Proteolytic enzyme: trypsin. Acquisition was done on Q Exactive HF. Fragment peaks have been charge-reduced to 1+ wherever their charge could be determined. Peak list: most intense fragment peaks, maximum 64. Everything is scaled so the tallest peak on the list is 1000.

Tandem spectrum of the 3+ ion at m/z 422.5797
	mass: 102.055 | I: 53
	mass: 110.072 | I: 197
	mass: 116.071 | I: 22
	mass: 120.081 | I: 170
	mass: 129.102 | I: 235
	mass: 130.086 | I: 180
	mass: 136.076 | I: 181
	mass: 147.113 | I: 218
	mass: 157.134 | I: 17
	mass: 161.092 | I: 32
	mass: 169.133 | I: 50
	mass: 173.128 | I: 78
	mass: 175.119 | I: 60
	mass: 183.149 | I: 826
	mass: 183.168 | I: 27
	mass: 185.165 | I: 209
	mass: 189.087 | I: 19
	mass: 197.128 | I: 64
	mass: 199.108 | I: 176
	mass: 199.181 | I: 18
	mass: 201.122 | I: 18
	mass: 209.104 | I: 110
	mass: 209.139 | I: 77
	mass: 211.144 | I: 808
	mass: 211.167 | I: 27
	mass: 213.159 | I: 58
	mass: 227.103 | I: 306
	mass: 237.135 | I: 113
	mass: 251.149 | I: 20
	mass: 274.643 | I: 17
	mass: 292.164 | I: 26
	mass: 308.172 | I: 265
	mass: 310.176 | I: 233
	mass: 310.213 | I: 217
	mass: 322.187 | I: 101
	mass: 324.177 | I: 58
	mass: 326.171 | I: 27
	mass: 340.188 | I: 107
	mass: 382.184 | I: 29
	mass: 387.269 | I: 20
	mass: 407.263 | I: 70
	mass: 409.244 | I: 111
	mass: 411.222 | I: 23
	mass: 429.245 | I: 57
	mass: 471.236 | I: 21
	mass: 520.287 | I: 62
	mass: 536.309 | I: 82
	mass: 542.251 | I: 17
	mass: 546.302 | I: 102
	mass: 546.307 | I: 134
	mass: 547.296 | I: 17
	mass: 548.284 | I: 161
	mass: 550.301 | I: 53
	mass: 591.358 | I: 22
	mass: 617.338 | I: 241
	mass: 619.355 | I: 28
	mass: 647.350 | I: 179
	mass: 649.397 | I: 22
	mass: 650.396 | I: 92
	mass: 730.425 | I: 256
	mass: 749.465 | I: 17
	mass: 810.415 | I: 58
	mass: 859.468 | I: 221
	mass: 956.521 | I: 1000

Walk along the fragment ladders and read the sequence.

The precursor is at m/z 422.5797, its charge is 3+, and its neutral mass is 1264.717 Da.

y fragments, read from the C-terminus, starting with one water and one proton (19.018):
y1 147.113: +128.095 = K
y2 310.176: +163.063 = Y
y3 409.244: +99.068 = V
y4 546.302: +137.058 = H
y5 617.338: +71.036 = A
y6 730.425: +113.087 = L/I
y7 859.468: +129.043 = E
y8 956.521: +97.053 = P
Gap from the last y ion to MH+: 309.20 = an unresolved gap

b series | from N-terminus | start H+ (1.007):
b2 211.144: +210.137 = a gap consistent with L/I + P
b3 310.213: +99.069 = V
b4 407.263: +97.050 = P
b5 536.309: +129.046 = E
b6 649.397: +113.088 = L/I

The steps fix <gap 210.137>VPELAHVYK, where a mass stands for residues that they leave open. Mass does not tell L from I, so L stands for either.

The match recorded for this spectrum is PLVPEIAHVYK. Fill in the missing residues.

210.137 = PL (calculated 210.137)
The whole peptide comes to 1264.718 Da, against 1264.717 measured.

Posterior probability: 0.99
Marked peaks:
147.11	y1 +K
310.18	y2 +Y
409.24	y3 +V
546.30	y4 +H
617.34	y5 +A
730.43	y6 +I
859.47	y7 +E
956.52	y8 +P
211.14	b2 +PL
310.21	b3 +V
407.26	b4 +P
536.31	b5 +E
649.40	b6 +I
429.25	b8^2 +AH
129.10	y1-18
130.09	y1-17
292.16	y2-18
183.15	a2
169.13	internal VP-28
185.17	internal LV-28
197.13	internal VP
199.11	internal PE-28
209.10	internal AH
209.14	internal HV-28
213.16	internal LV
227.10	internal PE
237.14	internal HV
308.17	internal AHV
322.19	internal IAH
326.17	internal VPE
340.19	internal PEI
411.22	internal PEIA
471.24	internal AHVY
548.28	internal PEIAH
647.35	internal PEIAHV
102.06	imm. E
110.07	imm. H
136.08	imm. Y